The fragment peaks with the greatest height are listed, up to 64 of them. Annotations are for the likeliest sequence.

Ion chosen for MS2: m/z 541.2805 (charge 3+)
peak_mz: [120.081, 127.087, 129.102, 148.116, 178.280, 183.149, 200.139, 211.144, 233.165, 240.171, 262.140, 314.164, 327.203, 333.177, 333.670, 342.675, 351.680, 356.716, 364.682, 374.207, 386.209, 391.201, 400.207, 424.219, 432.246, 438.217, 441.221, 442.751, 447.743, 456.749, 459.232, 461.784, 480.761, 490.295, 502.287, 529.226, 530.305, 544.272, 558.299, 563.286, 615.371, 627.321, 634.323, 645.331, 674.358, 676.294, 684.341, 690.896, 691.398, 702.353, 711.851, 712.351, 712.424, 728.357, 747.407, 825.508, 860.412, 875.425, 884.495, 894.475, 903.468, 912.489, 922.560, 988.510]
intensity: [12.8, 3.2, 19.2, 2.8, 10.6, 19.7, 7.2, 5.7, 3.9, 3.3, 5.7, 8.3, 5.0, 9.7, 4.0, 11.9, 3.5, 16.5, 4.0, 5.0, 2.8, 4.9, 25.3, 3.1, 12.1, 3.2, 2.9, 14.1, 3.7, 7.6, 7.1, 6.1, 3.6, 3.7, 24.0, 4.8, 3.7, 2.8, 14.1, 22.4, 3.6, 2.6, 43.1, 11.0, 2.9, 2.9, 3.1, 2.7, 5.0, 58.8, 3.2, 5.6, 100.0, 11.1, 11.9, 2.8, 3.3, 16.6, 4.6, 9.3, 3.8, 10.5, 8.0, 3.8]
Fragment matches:
  120.08 imm(F)
  129.10 y1-H2O
  200.14 b2
  262.14 y2
  327.20 internal-KPT
  333.18 y3
  364.68 b7 2+
  374.21 y7 2+
  432.25 y4
  438.22 b8 2+
  447.74 y8 2+
  529.23 internal-PTNSE
  563.29 y5
  634.32 y6
  645.33 b12 2+
  676.29 internal-PTNSEF
  711.85 y13 2+
  728.36 b7
  747.41 y7
  875.43 b8
  894.48 y8
  988.51 b9
Sequences that fit:
* AKPTNSEFIAMVADK: very high
Modified residues: none | Precursor error: +0.9 ppm | Cleavages seen: 8 of 14 | Protein match: Stage 0 sporulation protein A (spo0A, P06534) | Species: Bacillus subtilis | Observed mass: 1620.820 Da

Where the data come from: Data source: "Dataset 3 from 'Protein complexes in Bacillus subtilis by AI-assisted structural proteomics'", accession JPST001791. Source species: Bacillus subtilis subsp. subtilis str. 168. Cells crosslinked in suspension with DSSO, lysed; soluble proteome fractionated by protein SEC into pools; tryptic digestion; crosslinked peptides enriched by SCX and separated by peptide SEC; Orbitrap Fusion Lumos or Q Exactive HF LC-MS/MS. Experimental condition: strain: 168; material: cells, soluble proteome; treatment: in-cell crosslinking with DSSO; extract: crosslinked peptides enriched by cation exchange and size exclusion chromatography. Proteolysis: trypsin. What were the spectra measured on? Orbitrap Fusion Lumos.